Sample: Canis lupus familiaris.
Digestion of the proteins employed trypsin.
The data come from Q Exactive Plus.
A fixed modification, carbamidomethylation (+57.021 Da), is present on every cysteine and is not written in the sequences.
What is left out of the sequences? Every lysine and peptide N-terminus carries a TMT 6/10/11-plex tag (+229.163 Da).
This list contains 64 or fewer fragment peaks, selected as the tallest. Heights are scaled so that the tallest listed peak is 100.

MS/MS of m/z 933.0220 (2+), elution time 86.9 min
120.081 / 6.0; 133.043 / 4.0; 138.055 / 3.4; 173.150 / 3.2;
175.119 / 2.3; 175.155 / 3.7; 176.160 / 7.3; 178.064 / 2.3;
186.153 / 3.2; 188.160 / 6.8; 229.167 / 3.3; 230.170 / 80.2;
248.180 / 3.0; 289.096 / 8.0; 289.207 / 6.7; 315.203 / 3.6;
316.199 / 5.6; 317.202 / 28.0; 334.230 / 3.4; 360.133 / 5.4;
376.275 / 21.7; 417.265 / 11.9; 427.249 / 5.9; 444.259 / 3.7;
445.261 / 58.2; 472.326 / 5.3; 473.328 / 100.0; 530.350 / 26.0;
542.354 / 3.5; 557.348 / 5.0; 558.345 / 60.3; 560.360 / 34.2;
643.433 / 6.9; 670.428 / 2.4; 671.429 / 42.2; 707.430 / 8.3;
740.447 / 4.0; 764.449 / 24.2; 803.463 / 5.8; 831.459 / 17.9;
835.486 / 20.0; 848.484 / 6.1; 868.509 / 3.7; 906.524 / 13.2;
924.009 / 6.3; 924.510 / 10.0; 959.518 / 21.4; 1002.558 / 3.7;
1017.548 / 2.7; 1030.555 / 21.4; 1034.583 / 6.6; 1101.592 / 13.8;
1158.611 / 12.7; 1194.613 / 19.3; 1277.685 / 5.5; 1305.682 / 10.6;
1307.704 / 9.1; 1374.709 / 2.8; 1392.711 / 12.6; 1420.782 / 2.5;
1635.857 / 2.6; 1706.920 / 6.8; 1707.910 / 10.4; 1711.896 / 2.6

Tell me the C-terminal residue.
Lysine, i.e. K.

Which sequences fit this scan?
SQLICQAAGFSPK, confident

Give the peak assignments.
120.08 -> imm(F), 133.04 -> imm(C(cam)), 230.17 -> tag ion, 289.10 -> internal-CQ, 289.21 -> a1, 317.20 -> b1, 360.13 -> internal-CQA, 376.28 -> y1, 417.27 -> a2, 427.25 -> b2-H2O, 445.26 -> b2, 473.33 -> y2, 530.35 -> a3, 542.35 -> y3-H2O, 558.35 -> b3, 560.36 -> y3, 643.43 -> a4, 671.43 -> b4, 707.43 -> y4, 764.45 -> y5, 803.46 -> a5, 831.46 -> b5, 835.49 -> y6, 906.52 -> y7, 924.01 -> p-H2O²⁺, 924.51 -> p-NH3²⁺, 959.52 -> b6, 1002.56 -> a7, 1017.55 -> y8-NH3, 1030.56 -> b7, 1034.58 -> y8, 1101.59 -> b8, 1158.61 -> b9, 1194.61 -> y9, 1277.69 -> a10, 1305.68 -> b10, 1307.70 -> y10, 1374.71 -> b11-H2O, 1392.71 -> b11, 1420.78 -> y11

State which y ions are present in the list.
y1, y2, y3, y4, y5, y6, y7, y8, y9, y10 and y11.

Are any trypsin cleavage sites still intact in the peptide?
No.